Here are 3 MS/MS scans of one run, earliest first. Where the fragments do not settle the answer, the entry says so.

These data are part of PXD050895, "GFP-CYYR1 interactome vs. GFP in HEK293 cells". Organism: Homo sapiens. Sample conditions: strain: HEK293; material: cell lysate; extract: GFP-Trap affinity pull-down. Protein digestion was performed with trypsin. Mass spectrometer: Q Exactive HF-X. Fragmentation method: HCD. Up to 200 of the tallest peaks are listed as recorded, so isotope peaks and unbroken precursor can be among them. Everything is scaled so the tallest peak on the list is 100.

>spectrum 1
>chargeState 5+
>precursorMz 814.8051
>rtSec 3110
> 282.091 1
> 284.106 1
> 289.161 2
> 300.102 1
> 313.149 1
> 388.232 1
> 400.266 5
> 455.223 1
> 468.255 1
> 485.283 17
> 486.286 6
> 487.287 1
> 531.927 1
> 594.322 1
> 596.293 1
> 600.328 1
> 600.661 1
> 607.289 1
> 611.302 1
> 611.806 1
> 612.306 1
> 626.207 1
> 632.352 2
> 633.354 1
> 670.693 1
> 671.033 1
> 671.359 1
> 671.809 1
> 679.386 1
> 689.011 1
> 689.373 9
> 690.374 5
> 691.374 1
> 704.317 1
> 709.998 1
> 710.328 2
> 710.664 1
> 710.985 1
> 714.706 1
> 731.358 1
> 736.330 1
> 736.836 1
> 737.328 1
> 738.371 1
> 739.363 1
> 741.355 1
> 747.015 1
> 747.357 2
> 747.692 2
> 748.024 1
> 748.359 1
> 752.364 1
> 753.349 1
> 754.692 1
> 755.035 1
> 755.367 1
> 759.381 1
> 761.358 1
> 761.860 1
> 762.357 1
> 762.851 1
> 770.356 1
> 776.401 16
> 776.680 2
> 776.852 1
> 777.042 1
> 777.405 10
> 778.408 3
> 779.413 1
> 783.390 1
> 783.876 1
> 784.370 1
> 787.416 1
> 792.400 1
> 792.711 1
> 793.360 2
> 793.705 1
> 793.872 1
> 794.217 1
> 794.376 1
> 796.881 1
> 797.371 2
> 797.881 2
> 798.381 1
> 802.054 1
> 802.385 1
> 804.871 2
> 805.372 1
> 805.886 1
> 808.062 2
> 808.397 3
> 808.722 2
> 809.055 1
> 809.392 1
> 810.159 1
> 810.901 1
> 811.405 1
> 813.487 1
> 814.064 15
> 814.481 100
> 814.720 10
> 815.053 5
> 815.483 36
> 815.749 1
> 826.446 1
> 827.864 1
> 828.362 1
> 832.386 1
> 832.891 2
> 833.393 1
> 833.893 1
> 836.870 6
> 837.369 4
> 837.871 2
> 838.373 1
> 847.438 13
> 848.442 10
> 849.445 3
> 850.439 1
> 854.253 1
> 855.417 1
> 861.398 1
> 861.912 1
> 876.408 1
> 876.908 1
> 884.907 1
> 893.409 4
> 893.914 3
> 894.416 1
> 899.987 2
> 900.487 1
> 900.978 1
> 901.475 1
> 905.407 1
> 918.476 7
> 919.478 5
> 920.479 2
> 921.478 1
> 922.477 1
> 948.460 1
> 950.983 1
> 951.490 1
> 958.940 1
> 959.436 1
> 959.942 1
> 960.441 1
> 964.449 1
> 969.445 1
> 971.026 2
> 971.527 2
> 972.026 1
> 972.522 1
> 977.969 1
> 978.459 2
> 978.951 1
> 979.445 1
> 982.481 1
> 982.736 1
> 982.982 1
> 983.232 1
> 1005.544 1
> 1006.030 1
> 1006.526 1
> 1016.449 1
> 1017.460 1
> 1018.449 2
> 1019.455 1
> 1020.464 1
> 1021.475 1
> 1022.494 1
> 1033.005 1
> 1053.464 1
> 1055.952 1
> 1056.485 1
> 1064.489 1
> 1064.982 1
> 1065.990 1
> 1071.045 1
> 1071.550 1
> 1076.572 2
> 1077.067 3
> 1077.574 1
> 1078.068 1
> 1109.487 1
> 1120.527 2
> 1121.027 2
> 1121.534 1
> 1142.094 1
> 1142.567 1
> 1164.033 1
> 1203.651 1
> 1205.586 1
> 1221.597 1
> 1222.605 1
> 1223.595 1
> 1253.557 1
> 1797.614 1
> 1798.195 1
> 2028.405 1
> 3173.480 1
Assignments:
- 811.405: y6
- 948.460: y7
- 607.289: y10^2
- 671.809: y11^2
- 736.330: y12^2
- 793.360: y13^2
- 836.870: y14^2
- 893.409: y15^2
- 958.940: y16^2
- 1064.489: y18^2
- 709.998: y18^3
- 455.223: b5
- 738.371: b8
- 971.026: b20^2
- 1076.572: b22^2
- 1142.094: b23^2
- 761.358: y13-CH4SO^2
- 804.871: y14-CH4SO^2
- 827.864: y14-H2O^2
- 828.362: y14-NH3^2
- 884.907: y15-NH3^2
- 1055.952: y18-NH3^2
- 710.328: y18^3 iso1
- 710.664: y18^3 iso2
- 736.836: y12^2 iso1
- 761.860: y13-CH4SO^2 iso1
- 762.357: y13-CH4SO^2 iso2
- 805.372: y14-CH4SO^2 iso1
- 837.369: y14^2 iso1
- 837.871: y14^2 iso2
- 838.373: y14^2 iso3
- 893.914: y15^2 iso1
- 894.416: y15^2 iso2
- 959.436: y16^2 iso1
- 959.942: y16^2 iso2
- 960.441: y16^2 iso3
- 971.527: b20^2 iso1
- 972.026: b20^2 iso2
- 972.522: b20^2 iso3
- 1064.982: y18^2 iso1
- 1077.067: b22^2 iso1
- 1077.574: b22^2 iso2
- 1078.068: b22^2 iso3
Match: AAPQSPSVPKKPGPPVLSSDPNMLSNEEAGHHFEQM[Oxidation]LK picked at isotope +2
Posterior probability: 90%

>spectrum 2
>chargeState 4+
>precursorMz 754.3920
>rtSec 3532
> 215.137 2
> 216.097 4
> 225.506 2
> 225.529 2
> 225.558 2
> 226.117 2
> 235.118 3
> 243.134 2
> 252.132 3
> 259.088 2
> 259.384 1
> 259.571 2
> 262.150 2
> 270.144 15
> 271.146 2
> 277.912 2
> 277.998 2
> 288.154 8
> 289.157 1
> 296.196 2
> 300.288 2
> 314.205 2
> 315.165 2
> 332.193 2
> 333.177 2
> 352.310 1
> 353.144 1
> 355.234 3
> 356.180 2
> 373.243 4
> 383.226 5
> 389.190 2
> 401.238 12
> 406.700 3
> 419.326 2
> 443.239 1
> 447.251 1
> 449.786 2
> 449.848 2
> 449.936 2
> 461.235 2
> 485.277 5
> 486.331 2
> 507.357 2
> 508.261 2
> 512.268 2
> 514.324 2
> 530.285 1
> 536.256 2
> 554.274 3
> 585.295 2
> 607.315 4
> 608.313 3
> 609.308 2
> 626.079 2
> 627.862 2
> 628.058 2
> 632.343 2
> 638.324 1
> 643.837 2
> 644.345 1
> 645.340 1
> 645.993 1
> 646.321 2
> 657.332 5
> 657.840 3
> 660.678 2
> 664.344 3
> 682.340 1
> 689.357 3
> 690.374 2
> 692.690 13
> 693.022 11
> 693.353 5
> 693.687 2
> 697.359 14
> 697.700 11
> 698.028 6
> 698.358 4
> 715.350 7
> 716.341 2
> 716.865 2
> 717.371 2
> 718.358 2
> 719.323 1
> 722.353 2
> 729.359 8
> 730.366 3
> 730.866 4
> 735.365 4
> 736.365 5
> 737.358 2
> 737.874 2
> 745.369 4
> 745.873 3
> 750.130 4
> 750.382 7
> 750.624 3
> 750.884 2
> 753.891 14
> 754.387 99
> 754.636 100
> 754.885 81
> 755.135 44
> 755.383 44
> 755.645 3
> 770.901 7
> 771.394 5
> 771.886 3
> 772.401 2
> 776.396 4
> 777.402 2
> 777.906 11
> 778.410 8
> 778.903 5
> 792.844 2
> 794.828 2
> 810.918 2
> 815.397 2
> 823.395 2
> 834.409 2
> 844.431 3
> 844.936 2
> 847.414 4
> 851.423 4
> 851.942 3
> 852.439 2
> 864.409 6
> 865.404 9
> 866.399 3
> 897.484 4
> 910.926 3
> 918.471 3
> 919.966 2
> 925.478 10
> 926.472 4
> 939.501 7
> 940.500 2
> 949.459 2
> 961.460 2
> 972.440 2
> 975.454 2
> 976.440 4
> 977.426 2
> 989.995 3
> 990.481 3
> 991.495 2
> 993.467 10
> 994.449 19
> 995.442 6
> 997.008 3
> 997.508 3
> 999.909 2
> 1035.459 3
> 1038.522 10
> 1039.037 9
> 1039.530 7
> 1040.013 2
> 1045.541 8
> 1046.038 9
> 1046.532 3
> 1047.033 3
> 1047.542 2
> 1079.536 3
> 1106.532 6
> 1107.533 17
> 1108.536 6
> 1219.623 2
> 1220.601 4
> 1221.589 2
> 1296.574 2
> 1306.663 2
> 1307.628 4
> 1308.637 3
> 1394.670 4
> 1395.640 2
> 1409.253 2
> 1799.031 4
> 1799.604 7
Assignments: -
Match: not identified

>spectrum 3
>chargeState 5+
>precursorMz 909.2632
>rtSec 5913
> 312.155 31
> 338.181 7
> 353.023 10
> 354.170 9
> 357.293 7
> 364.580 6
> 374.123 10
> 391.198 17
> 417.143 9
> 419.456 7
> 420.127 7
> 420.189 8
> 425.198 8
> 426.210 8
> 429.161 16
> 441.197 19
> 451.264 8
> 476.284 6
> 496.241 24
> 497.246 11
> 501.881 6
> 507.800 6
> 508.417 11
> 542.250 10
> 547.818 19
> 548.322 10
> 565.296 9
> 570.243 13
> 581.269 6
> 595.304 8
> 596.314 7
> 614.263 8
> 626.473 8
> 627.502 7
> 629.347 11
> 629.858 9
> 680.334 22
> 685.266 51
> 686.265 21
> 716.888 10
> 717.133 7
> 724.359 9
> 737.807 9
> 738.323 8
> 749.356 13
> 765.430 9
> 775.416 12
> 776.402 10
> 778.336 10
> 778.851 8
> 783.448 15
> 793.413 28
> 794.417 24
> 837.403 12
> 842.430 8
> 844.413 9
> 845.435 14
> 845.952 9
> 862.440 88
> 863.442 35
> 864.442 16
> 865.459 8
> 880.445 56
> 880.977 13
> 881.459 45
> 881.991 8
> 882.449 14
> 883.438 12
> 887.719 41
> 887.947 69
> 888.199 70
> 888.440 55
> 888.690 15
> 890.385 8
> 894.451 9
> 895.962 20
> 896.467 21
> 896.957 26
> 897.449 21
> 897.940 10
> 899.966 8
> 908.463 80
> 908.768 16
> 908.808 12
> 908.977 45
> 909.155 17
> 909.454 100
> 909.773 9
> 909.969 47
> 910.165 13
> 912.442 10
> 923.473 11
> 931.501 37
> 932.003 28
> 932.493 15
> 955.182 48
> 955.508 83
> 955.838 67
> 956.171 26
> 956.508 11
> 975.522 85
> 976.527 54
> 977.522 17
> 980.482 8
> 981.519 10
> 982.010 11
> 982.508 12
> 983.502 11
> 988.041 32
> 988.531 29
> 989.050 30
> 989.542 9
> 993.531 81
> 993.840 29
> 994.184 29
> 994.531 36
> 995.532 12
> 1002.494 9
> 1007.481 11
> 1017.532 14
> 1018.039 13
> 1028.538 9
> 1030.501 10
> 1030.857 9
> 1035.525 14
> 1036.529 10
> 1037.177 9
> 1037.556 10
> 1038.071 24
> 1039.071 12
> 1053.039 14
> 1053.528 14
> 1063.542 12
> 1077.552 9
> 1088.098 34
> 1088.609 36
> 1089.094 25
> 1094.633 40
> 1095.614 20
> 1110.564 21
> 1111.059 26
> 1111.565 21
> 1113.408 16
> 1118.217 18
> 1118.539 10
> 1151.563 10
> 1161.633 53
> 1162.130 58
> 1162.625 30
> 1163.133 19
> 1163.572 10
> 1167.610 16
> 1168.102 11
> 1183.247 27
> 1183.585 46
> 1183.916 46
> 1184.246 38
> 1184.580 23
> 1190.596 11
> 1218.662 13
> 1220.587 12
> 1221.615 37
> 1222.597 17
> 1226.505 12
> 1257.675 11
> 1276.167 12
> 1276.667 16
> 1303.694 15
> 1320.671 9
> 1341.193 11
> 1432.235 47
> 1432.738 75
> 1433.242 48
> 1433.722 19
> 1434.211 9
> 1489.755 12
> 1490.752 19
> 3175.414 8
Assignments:
- 880.977: y14^2
- 931.501: y15^2
- 988.041: y16^2
- 1088.098: y18^2
- 1161.633: y19^2
- 1432.235: y24^2
- 1489.755: y25^2
- 1183.247: y30^3
- 338.181: b3
- 451.264: b4
- 680.334: b6
- 793.413: b7
- 880.445: b8
- 993.531: b9
- 1433.722: b13
- 862.440: b8-H2O
- 975.522: b9-H2O
- 312.155: internal PVD
- 429.161: internal EDPS
- 441.197: internal PVDE
- 685.266: internal PVDEED
- 686.265: internal PVDEED iso1
- 794.417: b7 iso1
- 863.442: b8-H2O iso1
- 864.442: b8-H2O iso2
- 932.003: y15^2 iso1
- 976.527: b9-H2O iso1
- 977.522: b9-H2O iso2
- 994.531: b9 iso1
- 995.532: b9 iso2
- 1088.609: y18^2 iso1
- 1162.130: y19^2 iso1
- 1162.625: y19^2 iso2
- 1163.133: y19^2 iso3
- 1183.585: y30^3 iso1
- 1183.916: y30^3 iso2
- 1184.246: y30^3 iso3
- 1432.738: y24^2 iso1
- 1433.242: y24^2 iso2
Match: ISHLNDLSIPVDEEDPSEDIFTVLTAEEKQRLEELQLFK picked at isotope +2
Posterior probability: 90%